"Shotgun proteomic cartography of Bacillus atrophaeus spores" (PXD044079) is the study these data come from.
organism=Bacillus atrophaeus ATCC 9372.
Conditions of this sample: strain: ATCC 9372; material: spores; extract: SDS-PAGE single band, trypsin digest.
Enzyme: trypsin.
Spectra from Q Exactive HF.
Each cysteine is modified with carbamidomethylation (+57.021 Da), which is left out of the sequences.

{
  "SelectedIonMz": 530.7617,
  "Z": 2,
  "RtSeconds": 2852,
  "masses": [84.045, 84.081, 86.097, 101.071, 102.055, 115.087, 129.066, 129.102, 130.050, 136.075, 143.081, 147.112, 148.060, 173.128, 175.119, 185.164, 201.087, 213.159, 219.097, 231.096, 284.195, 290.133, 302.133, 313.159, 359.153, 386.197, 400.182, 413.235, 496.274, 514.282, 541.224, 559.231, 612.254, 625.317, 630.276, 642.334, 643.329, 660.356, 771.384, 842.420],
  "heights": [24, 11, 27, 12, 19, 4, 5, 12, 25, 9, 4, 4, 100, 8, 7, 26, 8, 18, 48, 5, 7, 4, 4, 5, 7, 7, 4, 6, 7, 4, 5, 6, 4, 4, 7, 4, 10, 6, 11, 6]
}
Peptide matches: {"VLAETEQAAE": 0.99}
Mods: none | Calculated monoisotopic mass: 1059.5084 Da | Error: +0.4 ppm | Explained intensity: 81% | Bonds covered: 8 of 9 | Protein's organism: Bacillus atrophaeus | Neutral mass: 1059.509 Da | Residues whose order the peaks leave open: V1-L2
Annotated peaks: y1 (148.060), y2 (219.097), Imm-L/I (86.097), a2 (185.164), y1-H2O (130.050), Imm-E-H2O (84.045), Imm-E (102.055), b2 (213.159), Imm-Q (101.071), b7 (771.384), b6 (643.329), y2-H2O (201.087), internal TEQ (359.153), y6-H2O (630.276), b5-H2O (496.274), b3 (284.195), b4 (413.235), b8 (842.420), internal ET (231.096), y3 (290.133), internal AA (143.081), internal AET (302.133), b5 (514.282), internal AA-CO (115.087), b6-H2O (625.317), y4-H2O (400.182)